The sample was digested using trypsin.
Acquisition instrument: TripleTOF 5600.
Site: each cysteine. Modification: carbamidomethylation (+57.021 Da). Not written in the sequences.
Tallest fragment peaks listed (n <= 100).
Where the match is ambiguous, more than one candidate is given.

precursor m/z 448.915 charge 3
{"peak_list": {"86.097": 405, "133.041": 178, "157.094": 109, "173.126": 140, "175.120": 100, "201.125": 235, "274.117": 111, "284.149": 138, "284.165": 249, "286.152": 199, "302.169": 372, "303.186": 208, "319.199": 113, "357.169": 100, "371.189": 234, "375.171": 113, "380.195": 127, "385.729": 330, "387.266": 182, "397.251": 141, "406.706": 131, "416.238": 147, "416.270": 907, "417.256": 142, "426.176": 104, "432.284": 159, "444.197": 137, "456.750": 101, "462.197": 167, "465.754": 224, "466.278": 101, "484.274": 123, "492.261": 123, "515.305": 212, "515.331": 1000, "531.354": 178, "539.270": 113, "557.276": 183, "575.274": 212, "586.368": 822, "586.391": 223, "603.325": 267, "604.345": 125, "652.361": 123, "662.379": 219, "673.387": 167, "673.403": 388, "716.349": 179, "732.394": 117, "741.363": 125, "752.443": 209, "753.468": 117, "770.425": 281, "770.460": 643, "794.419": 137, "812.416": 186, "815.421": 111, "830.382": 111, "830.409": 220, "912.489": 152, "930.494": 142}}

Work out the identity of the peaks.
- imm. L/I, 86.097
- a2+, 173.126
- y1+, 175.120
- b2+, 201.125
- b3-H2O+, 284.165
- y2-NH3+, 286.152
- b3+, 302.169
- int. TLC, 375.171
- y7++, 385.729
- b4-H2O+, 397.251
- y3+, 416.270
- y8-H2O++, 456.750
- y8++, 465.754
- y4+, 515.331
- b5-H2O+, 557.276
- y5+, 586.368
- y6+, 673.403
- b7-H2O+, 741.363
- y7-H2O+, 752.443
- y7+, 770.460
- b8-H2O+, 812.416
- b8+, 830.409
- y8-H2O+, 912.489
- y8+, 930.494

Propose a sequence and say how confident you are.
LSTLCPSAVLQR
ID confidence: secure
Other possibilities: none found

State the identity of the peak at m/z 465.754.
mz=465.754; ion=y8++; description=the last 8 residues (CPSAVLQR), charge 2+